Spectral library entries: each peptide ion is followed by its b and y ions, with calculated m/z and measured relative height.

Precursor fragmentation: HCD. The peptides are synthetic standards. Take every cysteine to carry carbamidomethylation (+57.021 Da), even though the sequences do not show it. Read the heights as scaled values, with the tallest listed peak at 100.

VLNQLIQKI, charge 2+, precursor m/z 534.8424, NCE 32
132.102	9	y1
213.160	54	b2
260.197	63	y2
327.203	12	b3
388.255	26	y3
455.261	18	b4
501.340	36	y4
568.345	20	b5
614.424	32	y5
681.429	4	b6
742.482	17	y6
809.488	3	b7
856.525	100	y7
969.609	27	y8

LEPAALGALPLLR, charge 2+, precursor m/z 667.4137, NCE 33
175.119	6	y1
243.134	15	b2
288.203	1	y2
340.187	2	b3
401.287	1	y3
411.224	2	b4
426.787	1	y8^2
462.305	1	y9^2
482.261	8	b5
498.340	28	y4
546.350	46	y11^2
595.345	5	b6
611.424	14	y5
652.366	1	b7
682.461	16	y6
723.404	1	b8
739.482	100	y7
836.488	1	b9
852.567	39	y8
923.604	35	y9
994.641	15	y10
1091.693	24	y11

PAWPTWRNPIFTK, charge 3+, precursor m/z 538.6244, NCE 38
147.113	66	y1
169.097	99	b2
248.160	76	y2
355.176	20	b3
395.229	55	y3
452.229	4	b4
505.254	29	b8^2
508.313	4	y4
531.298	4	y8^2
553.780	10	b9^2
581.822	8	y9^2
605.366	10	y5
610.322	3	b10^2
630.348	100	y10^2
719.409	5	y6
723.388	18	y11^2
758.907	8	y12^2
875.510	7	y7
895.457	2	b7
1009.500	10	b8
1061.589	13	y8
1162.637	18	y9
1259.690	41	y10

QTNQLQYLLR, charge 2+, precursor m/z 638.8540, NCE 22
175.119	44	y1
230.114	25	b2
288.203	48	y2
344.156	18	b3
401.287	37	y3
467.279	4	y7^2
472.215	12	b4
524.301	12	y8^2
564.350	90	y4
574.825	5	y9^2
585.299	14	b5
692.409	100	y5
713.358	5	b6
805.493	56	y6
876.421	3	b7
933.552	14	y7
989.505	6	b8
1047.595	44	y8
1102.589	5	b9
1148.642	6	y9